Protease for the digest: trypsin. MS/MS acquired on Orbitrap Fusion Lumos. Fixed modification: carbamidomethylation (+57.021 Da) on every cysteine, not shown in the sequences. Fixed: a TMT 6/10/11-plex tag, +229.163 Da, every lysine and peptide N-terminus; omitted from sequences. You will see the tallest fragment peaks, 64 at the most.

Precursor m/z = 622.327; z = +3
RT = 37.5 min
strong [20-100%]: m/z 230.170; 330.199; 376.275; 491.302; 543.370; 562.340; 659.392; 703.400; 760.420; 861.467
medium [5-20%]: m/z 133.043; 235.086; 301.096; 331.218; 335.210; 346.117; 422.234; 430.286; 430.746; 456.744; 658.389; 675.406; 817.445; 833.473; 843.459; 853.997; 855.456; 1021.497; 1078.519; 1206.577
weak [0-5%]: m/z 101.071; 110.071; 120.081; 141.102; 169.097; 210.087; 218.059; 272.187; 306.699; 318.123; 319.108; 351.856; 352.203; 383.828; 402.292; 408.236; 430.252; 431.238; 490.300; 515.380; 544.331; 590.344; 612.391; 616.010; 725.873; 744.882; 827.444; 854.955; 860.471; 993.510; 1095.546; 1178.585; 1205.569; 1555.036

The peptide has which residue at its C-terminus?
That is lysine (K).

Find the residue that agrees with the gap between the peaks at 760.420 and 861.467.
Spacing 101.047 -> threonine (T), residue mass 101.048.

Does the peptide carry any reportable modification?
No, none to report.

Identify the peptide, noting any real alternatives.
TVLCGTCGQPADK (confidence 0.99)

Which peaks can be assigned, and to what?
101.071: Q immonium
133.043: C(cam) immonium
141.102: internal PA-CO
169.097: internal PA
218.059: internal CG
230.170: whole tag
301.096: internal CGT-H2O
319.108: internal CGT
330.199: y4^2
331.218: b1
346.117: internal CGQ
376.275: y1
402.292: a2
430.286: b2
491.302: y2
515.380: a3
543.370: b3
544.331: y3-H2O
562.340: y3
659.392: y4
675.406: a4
703.400: b4
760.420: b5
827.444: y6-NH3
833.473: a6
843.459: b6-H2O
861.467: b6
993.510: a7
1021.497: b7
1078.519: b8
1178.585: a9
1206.577: b9